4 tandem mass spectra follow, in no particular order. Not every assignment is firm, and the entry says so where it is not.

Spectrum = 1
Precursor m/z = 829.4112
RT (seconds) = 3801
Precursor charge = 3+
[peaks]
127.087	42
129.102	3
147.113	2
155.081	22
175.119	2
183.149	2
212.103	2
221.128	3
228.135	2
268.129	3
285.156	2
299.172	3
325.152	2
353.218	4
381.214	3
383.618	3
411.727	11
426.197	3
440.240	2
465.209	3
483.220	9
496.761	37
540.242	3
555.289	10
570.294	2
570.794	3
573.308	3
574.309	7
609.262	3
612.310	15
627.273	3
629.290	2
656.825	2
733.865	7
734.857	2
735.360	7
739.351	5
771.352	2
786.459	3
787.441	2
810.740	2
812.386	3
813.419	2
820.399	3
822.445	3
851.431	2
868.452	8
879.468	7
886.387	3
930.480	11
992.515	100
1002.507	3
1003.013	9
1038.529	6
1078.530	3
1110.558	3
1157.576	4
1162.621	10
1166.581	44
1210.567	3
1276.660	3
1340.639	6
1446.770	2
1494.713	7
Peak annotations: no assignments
Ranking: no reliable match

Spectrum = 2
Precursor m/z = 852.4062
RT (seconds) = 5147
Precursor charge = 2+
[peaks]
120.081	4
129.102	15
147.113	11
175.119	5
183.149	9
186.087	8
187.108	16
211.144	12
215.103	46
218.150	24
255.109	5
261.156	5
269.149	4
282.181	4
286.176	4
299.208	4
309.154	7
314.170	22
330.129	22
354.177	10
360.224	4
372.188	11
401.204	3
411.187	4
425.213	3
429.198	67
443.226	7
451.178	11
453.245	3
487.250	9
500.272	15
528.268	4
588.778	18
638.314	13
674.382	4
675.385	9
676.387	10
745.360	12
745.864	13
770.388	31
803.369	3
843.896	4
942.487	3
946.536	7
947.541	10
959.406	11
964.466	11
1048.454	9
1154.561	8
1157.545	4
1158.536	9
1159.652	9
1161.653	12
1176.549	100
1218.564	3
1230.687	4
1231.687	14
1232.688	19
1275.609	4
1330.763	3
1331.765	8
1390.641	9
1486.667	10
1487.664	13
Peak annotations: 129.102 = y1-H2O, 147.113 = y1, 187.108 = a2, 215.103 = b2, 218.150 = y2, 286.176 = a3, 314.170 = b3, 330.129 = int. DVD, 401.204 = a4, 411.187 = b4-H2O, 429.198 = b4, 487.250 = y5, 500.272 = a5, 528.268 = b5, 588.778 = y11(2+), 638.314 = y12(2+), 745.360 = y14(2+), 745.864 = y14(2+) iso1, 843.896 = precursor-NH3(2+), 942.487 = y9, 1158.536 = y11-H2O, 1176.549 = y11, 1275.609 = y12, 1390.641 = y13, 1486.667 = b14, 1487.664 = b14 iso1
Ranking:
#1 VDVDVPDVNIEGPDAK with a sodium ion in place of a proton (+21.982 Da) (unlocalised) (prob. 0.90)
Protein's organism: Homo sapiens

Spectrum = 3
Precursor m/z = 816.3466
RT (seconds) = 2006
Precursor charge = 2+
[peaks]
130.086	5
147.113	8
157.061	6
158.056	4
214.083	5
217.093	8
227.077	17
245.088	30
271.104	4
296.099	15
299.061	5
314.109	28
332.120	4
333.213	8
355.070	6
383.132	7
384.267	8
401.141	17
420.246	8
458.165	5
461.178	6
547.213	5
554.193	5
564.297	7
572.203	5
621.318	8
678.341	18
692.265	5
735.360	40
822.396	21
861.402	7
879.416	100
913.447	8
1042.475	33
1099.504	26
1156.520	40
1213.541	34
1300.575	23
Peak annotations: 130.086 = y1-NH3, 147.113 = y1, 158.056 = b2, 217.093 = a3, 227.077 = b3-H2O, 245.088 = b3, 314.109 = b4-H2O, 332.120 = b4, 333.213 = y3, 401.141 = b5-H2O, 420.246 = y4, 458.165 = b6-H2O, 564.297 = y6, 572.203 = b8-H2O, 621.318 = y7, 678.341 = y8, 735.360 = y9, 822.396 = y10, 861.402 = y11-H2O, 879.416 = y11, 1042.475 = y12, 1099.504 = y13, 1156.520 = y14, 1213.541 = y15, 1300.575 = y16
Ranking:
#1 (+43.01)-GGSSSGGGYGSGGGGSSSVK (prob. 0.75)

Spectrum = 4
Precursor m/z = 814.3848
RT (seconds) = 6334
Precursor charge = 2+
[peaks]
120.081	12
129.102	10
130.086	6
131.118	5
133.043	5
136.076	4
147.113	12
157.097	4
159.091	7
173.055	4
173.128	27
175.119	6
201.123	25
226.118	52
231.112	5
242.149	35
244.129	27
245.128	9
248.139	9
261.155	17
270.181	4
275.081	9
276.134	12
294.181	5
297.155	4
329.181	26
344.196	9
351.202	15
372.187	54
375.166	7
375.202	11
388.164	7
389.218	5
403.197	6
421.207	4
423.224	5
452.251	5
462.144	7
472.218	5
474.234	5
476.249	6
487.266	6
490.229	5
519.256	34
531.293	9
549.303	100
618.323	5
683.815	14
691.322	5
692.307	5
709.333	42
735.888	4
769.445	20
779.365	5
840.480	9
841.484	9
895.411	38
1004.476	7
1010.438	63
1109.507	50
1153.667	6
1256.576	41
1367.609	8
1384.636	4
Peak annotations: 120.081 = imm F, 129.102 = y1-H2O, 130.086 = y1-NH3, 133.043 = imm C(cam), 147.113 = y1, 159.091 = imm W, 226.118 = b2-H2O, 242.149 = int. IQ, 244.129 = b2, 248.139 = int. QF-CO, 276.134 = int. QF, 294.181 = y2, 344.196 = a3, 351.202 = y3, 372.187 = b3, 375.202 = int. QFV, 389.218 = int. IQF, 403.197 = int. PTGF, 452.251 = y4, 462.144 = int. DWC(+57.02), 490.229 = int. QFVD, 519.256 = b4, 531.293 = y5-H2O, 549.303 = y5, 618.323 = b5, 683.815 = y11-H2O(2+), 691.322 = y6-H2O, 692.307 = y6-NH3, 709.333 = y6, 895.411 = y7, 1010.438 = y8, 1109.507 = y9, 1256.576 = y10, 1367.609 = y11-NH3, 1384.636 = y11
Ranking:
#1 (+43.01)-SIQFVDWC(+57.02)PTGFK (prob. 0.90)
Molecular formula: C75H106N18O21S
Calculated mass: 1626.7501 Da
Share of listed intensity explained: 74%

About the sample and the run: In terms of species, the sample is from Homo sapiens. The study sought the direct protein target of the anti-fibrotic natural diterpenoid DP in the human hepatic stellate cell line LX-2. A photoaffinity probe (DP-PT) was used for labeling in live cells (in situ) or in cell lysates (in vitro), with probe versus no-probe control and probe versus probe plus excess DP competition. The sample: strain: LX-2; material: hepatic stellate cells (live-cell labeling); comparison: 10 µM DP-PT probe versus no-probe control. The proteins had been digested by trypsin. Instrument and fragmentation method: Q Exactive, HCD.